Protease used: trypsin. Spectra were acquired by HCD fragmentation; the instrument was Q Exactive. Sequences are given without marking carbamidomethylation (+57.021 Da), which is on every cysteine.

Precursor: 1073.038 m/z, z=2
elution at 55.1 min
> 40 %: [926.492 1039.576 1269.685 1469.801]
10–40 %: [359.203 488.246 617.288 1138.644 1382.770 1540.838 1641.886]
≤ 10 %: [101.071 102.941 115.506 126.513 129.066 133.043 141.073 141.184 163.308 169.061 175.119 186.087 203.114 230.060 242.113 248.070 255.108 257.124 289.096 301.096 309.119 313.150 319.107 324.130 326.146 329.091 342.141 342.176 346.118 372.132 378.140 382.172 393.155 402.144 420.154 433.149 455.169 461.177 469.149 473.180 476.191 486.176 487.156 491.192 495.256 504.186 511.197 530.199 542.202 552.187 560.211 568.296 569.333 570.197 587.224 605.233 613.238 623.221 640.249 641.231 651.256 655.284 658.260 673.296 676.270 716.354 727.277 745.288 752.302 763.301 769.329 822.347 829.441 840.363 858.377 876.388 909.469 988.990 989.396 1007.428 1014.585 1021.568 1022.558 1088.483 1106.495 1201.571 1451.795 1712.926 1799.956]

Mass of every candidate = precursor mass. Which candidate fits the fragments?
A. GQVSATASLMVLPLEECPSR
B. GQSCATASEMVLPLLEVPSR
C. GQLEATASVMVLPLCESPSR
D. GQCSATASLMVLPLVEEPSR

Choice D (GQCSATASLMVLPLVEEPSR). Count of matched b and y ions: 3 for A, 13 for B, 3 for C and 26 for D.

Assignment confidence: secure
Peaks accounted for: 101.071 [imm Q], 133.043 [imm C(cam)], 169.061 [b2-NH3], 175.119 [y1], 186.087 [b2], 230.060 [int(CS-H2O)], 248.070 [int(CS)], 289.096 [int(QC)], 301.096 [int(CSA-H2O)], 319.107 [int(CSA)], 329.091 [b3-NH3], 342.176 [y3-NH3], 346.118 [b3], 359.203 [y3], 420.154 [int(CSAT)], 433.149 [b4], 476.191 [a5], 486.176 [b5-H2O], 487.156 [b5-NH3], 488.246 [y4], 504.186 [b5], 568.296 [int(PLVEE)], 587.224 [b6-H2O], 605.233 [b6], 617.288 [y5], 658.260 [b7-H2O], 676.270 [b7], 716.354 [y6], 745.288 [b8-H2O], 763.301 [b8], 829.441 [y7], 858.377 [b9-H2O], 876.388 [b9], 909.469 [y8-NH3], 926.492 [y8], 1007.428 [b10], 1021.568 [y9-H2O], 1022.558 [y9-NH3], 1039.576 [y9], 1088.483 [b11-H2O], 1106.495 [b11], 1138.644 [y10], 1201.571 [b12-H2O], 1269.685 [y11], 1382.770 [y12], 1451.795 [y13-H2O], 1469.801 [y13], 1540.838 [y14], 1641.886 [y15], 1712.926 [y16], 1799.956 [y17]